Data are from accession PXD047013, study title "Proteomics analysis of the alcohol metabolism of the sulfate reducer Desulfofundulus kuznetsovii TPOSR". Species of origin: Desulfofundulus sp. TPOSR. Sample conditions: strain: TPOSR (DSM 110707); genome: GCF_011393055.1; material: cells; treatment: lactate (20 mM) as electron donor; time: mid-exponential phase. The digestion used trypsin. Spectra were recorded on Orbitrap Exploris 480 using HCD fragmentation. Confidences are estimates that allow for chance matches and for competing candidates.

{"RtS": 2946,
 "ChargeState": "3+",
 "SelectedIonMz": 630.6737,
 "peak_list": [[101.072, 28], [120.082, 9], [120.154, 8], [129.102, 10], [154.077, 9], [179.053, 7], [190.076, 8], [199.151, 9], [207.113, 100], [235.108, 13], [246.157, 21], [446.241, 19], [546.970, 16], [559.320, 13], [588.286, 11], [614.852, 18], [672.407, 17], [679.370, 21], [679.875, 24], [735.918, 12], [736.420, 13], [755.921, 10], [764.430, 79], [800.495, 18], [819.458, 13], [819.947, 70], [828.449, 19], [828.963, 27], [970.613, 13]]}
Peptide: SFQGLEEEGLKLLAEAR (confidence 99%)
Mods: none; Chemical formula: C83H136N22O28; Monoisotopic mass: 1888.9894 Da; Mass error: +5.2 ppm; Matched intensity: 83%; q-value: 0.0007; Precursor neutral mass: 1888.999 Da; Stretches of unproven order: S1-F2, G9-L10, A14-E15, A16-R17
Annotated peaks: 207.113: a2 | 764.430: y14++ | 819.947: y15-NH3++ | 101.072: imm(Q) | 679.875: y12++ isotope | 246.157: y2 | 679.370: y12++ | 446.241: y4 | 828.449: y15++ | 800.495: y7 | 614.852: y11++ | 672.407: y6 | 970.613: y9 | 235.108: b2 | 559.320: y5 | 819.458: y15-H2O++ | 736.420: y13++ isotope | 735.918: y13++ | 755.921: y14-NH3++ | 120.082: imm(F)